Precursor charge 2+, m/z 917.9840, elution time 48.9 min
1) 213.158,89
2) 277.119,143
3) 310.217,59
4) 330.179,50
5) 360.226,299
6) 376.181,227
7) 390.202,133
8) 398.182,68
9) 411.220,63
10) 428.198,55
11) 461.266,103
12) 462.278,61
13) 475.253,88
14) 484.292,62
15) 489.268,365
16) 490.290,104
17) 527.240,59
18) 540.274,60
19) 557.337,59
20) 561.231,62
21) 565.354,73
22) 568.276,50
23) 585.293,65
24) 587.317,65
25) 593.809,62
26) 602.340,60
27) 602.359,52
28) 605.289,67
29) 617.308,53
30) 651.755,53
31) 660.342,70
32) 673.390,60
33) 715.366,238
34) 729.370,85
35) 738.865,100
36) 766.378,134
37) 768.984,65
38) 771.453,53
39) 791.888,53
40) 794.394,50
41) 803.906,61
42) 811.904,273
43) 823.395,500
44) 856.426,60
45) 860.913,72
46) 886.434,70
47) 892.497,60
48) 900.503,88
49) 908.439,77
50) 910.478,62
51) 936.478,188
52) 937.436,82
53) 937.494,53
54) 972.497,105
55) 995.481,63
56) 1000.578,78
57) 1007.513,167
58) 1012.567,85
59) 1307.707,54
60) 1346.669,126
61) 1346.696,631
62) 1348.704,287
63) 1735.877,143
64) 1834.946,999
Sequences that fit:
* VLFEPELALGYQVNDK - 0.99
Modified residues: none
Chemical formula: C85H131N19O26
Calculated monoisotopic mass: 1833.9513 Da
Precursor error: +1.2 ppm
Matched intensity: 61%
Bond coverage: 11 of 15
Source protein: Lipid A 3-O-deacylase PagL (CCNA_03202, A0A0H3CBQ1)
Residues the ladder does not order: P5-E6, Y11-Q12, N14-K16
Ion assignments: 376.181 y3, 475.253 y4, 766.378 y6, 823.395 y7, 936.478 y8, 1007.513 y9, 1346.696 y12, 811.904 y14^2, 1735.877 y15, 213.158 b2, 360.226 b3, 489.268 b4, 715.366 b6, 1012.567 b9, 585.293 y5-18, 729.370 y13-18^2, 1834.946 parent, 277.119 FE internal, 390.202 LFE internal, 411.220 PELA internal

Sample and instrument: The analysed material came from Caulobacter vibrioides NA1000. Conditions of this sample: strain: NA1000; medium: PYE. Proteins were cut into peptides with trypsin. Spectrometer: timsTOF Pro.